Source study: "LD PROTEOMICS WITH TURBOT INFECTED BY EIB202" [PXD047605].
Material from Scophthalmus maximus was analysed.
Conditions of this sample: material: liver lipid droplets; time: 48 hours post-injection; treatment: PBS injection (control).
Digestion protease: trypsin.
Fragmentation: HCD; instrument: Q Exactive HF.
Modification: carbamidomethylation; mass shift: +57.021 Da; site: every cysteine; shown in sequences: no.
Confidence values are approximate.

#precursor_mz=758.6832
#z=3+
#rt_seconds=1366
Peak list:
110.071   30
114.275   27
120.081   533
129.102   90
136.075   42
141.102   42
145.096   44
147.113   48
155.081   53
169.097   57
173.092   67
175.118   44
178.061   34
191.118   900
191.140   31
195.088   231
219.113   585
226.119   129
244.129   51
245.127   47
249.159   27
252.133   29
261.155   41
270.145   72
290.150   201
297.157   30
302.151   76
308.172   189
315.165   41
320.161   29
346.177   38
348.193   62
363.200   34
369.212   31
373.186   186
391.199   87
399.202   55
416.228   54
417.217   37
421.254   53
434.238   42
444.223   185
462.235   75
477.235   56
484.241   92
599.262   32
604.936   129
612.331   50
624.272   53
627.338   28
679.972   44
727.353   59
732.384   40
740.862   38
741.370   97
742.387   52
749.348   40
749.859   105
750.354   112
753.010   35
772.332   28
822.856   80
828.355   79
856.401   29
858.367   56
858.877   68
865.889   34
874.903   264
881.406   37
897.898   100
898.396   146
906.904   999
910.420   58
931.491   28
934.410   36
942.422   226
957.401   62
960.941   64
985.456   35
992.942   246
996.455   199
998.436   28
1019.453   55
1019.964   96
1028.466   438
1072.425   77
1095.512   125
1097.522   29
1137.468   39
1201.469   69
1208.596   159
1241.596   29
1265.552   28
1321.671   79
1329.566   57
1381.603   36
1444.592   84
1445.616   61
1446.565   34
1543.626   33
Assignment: AFATAPATVDKEDEGFM[+15.9949]ESNK - very strong
Molecular formula: C97H148N24O37S
Calculated mass: 2273.0158 Da
Share of listed intensity explained: 69%
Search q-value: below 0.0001
Residues the ladder does not order: A1-F2, G15-F16, E18-S19
What each peak is: {"147.11": "y1", "261.16": "y2", "477.24": "y4", "624.27": "y5", "828.36": "y7", "957.40": "y8", "1072.43": "y9", "1201.47": "y10", "1329.57": "y11", "1444.59": "y12", "772.33": "y13(2+)", "822.86": "y14(2+)", "858.37": "y15(2+)", "906.90": "y16(2+)", "942.42": "y17(2+)", "992.94": "y18(2+)", "1028.47": "y19(2+)", "219.11": "b2", "290.15": "b3", "391.20": "b4", "462.24": "b5", "129.10": "y1-H2O", "244.13": "y2-NH3", "1137.47": "y10-CH4SO", "874.90": "y16-CH4SO(2+)", "897.90": "y16-H2O(2+)", "898.40": "y16-NH3(2+)", "910.42": "y17-CH4SO(2+)", "960.94": "y18-CH4SO(2+)", "1019.45": "y19-H2O(2+)", "373.19": "b4-H2O", "444.22": "b5-H2O", "998.44": "b19-H2O(2+)", "191.12": "a2", "363.20": "a4", "434.24": "a5", "753.01": "prec-NH3(3+)", "141.10": "AP-CO internal", "145.10": "AT-CO internal", "155.08": "AT-H2O internal", "169.10": "AP internal", "173.09": "AT internal", "252.13": "TAP-H2O internal", "270.15": "TAP internal", "302.15": "FAT-H2O internal", "320.16": "FAT internal", "369.21": "PATV internal", "484.24": "PATVD internal", "612.33": "PATVDK internal", "120.08": "imm F"}